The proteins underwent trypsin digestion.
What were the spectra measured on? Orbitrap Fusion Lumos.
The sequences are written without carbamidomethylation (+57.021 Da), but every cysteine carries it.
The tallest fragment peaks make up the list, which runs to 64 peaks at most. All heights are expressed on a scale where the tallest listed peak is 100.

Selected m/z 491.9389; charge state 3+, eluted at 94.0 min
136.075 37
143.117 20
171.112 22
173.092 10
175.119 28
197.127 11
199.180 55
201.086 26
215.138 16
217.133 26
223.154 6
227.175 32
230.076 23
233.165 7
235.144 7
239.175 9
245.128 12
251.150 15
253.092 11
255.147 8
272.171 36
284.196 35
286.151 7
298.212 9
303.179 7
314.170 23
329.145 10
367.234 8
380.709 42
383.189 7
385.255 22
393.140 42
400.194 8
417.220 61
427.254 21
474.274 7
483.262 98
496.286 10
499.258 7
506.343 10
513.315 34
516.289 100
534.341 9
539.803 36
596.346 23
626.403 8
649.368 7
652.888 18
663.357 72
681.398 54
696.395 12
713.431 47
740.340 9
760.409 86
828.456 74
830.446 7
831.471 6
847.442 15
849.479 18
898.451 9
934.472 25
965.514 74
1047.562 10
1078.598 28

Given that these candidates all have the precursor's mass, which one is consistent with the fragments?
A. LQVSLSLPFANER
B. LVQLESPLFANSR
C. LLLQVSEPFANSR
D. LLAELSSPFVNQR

D.

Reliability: very strong, 99%
Peak assignments: y1 (175.119), a2 (199.180), b2 (227.175), y2-NH3 (286.151), b3 (298.212), y2 (303.179), int(LAE) (314.170), y6^2+ (380.709), y3-NH3 (400.194), y3 (417.220), b4 (427.254), y4-NH3 (499.258), y4 (516.289), y5 (663.357), b7-H2O (696.395), y6 (760.409), y7 (847.442), y8 (934.472), y9 (1047.562)
Likely interfering peptide: LGLLLHDSIQIPR/3 at m/z 492.30, with b2 (171.112), y2 (272.171), b3 (284.196), y3 (385.255), y4 (513.315), y6 (713.431), y7 (828.456), b8 (849.479), y8 (965.514), y9 (1078.598)